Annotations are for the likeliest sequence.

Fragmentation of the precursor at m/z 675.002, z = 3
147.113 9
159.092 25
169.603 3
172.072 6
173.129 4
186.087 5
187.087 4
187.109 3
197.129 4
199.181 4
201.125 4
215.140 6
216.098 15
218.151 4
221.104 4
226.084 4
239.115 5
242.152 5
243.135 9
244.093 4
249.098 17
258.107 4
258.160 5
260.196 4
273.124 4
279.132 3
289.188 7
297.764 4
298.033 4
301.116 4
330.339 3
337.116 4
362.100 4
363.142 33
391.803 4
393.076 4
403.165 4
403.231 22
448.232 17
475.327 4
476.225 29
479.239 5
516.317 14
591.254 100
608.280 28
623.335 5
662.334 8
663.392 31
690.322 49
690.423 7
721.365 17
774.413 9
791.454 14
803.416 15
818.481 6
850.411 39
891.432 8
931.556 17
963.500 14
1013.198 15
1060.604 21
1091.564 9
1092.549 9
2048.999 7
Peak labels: 147.11: y1+ +K, 218.15: y2+ +A, 289.19: y3+ +A, 403.23: y4+ +N, 516.32: y5+ +I, 663.39: y6+ +F, 1091.56: y10+, 249.10: b2+ +[-18.0106]-EH, 363.14: b3+ +N, 476.23: b4+ +I, 591.25: b5+ +D, 690.32: b6+ +V, 803.42: b7+ +L, 201.13: y2-NH3+, 221.10: a2+, 448.23: a4+, 662.33: a6+, 172.07: GN internal, 186.09: NA internal, 215.14: LE-CO internal, 216.10: NE-CO internal, 226.08: NE-H2O internal, 243.14: LE internal, 244.09: NE internal, 258.11: EQ internal, 301.12: EGN internal
Match: [-18.0106]-EHNIDVLEGNEQFINAAK
Est. probability: 0.99
Modified residues: dehydration on the N-terminus
Molecular formula: C88H135N25O30
Matched intensity: 57%
Backbone bonds with an ion: 13 of 17
Order not shown by the fragments: E1-H2, G9-Q12

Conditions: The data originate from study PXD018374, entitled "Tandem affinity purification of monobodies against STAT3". Sample origin: Homo sapiens. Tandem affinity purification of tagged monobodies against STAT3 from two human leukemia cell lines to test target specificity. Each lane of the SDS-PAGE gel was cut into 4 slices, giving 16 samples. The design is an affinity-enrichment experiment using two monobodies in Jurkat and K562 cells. TAP elution with HCl, SDS-PAGE, 4 gel slices per lane, in-gel trypsin digestion, StageTip desalting, Dionex nanoUPLC C18 coupled to Q Exactive, data-dependent HCD acquisition. The data come from Q Exactive.